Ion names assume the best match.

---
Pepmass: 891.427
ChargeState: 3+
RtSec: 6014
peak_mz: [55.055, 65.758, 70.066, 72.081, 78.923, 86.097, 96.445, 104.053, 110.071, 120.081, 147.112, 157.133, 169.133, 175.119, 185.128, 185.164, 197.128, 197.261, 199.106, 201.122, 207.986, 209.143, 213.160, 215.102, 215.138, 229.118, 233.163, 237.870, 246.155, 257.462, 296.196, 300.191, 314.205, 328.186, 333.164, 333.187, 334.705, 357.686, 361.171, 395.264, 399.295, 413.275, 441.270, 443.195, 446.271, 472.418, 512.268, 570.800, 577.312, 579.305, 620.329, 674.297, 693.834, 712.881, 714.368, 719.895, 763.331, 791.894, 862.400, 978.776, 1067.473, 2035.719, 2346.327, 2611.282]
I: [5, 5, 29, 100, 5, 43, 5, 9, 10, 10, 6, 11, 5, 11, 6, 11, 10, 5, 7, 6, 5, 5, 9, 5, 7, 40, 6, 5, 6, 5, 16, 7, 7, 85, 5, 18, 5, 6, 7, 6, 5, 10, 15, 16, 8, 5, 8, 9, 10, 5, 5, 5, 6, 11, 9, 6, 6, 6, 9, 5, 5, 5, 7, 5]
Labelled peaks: 175.119 y1, 246.155 y2, 333.187 y3, 446.271 y4, 577.312 y5, 714.368 y6, 357.686 y6²⁺, 570.800 y10²⁺, 693.834 y12²⁺, 791.894 y14²⁺, 763.331 b7, 862.400 b8, 197.128 a2, 157.133 int. LA-CO, 185.128 int. LA, 201.122 int. LS, 215.102 int. DV, 443.195 int. PVMD, 70.066 imm. P, 72.081 imm. V, 86.097 imm. L/I, 104.053 imm. M, 110.071 imm. H
Peptide call: [Gln->pyro-Glu]-QLAESHNVPMPVMDVAQQHMLSAR
Reliability: fairly high, 90%
Lower-ranked matches: none in contention
Monoisotopic mass: 2671.2669 Da
Explained intensity: 48%
Cleavages seen: 11 of 23
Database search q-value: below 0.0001
Stretches of unproven order: Q1-N7, P9-M10, P11-V12, M13-D14, V15-Q18

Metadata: Biological source: Cryptococcus neoformans VNI. Sample details: strain: clinical isolate 2807 (VNI); material: cytoplasmic protein extract of yeast cells; medium: minimal medium. Protease: trypsin. Note that the instrument was Q Exactive HF.